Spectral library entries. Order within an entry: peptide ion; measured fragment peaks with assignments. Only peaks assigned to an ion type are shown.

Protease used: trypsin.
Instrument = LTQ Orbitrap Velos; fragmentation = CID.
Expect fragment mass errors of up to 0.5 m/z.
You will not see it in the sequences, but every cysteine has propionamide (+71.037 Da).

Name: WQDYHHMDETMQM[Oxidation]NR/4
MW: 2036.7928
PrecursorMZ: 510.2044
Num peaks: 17
282.66 87 y(4)^2
289.16 66 y(2)
436.23 263 y(3)
437.19 49 y(3) M+1
482.94 316 y(11)^3
535.10 147 b(12)^3
547.29 117 y(4)-NH3
548.29 48 y(4)-NH3 M+1
564.26 445 y(4)
565.34 115 y(4) M+1
584.13 123 b(13)^3
622.01 100 b(9)^2 or b(14)^3
663.51 367 b(10)-H2O^2
672.48 999 b(10)^2
729.01 198 b(11)-H2O^2
737.97 443 b(11)^2
802.04 65 b(12)^2
ID confidence: 95%